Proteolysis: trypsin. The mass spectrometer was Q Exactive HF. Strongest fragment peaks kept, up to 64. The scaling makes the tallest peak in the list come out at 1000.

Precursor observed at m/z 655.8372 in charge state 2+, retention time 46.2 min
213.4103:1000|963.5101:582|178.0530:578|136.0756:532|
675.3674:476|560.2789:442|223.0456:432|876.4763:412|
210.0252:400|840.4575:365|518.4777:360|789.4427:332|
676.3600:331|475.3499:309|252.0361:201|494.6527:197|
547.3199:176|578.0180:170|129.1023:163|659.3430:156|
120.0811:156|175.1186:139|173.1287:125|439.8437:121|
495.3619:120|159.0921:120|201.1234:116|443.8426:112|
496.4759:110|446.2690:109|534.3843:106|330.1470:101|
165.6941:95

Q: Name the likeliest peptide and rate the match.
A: LSM[+15.9949]SSLETASLR
Estimated probability: 99%

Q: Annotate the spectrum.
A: 175.1186: y1 | 446.2690: y4 | 547.3199: y5 | 676.3600: y6 | 789.4427: y7 | 876.4763: y8 | 963.5101: y9 | 201.1234: b2 | 659.3430: y6-17 | 330.1470: b3-18 | 173.1287: a2

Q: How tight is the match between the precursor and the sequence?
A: Theory gives m/z 655.8347; the error is then +3.9 ppm.

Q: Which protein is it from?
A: DENN domain-containing protein 2B (Dennd2b, Q924W7), residues 633 to 644.

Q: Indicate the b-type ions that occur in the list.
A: b2.

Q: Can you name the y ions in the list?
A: y1, y4, y5, y6, y7, y8 and y9.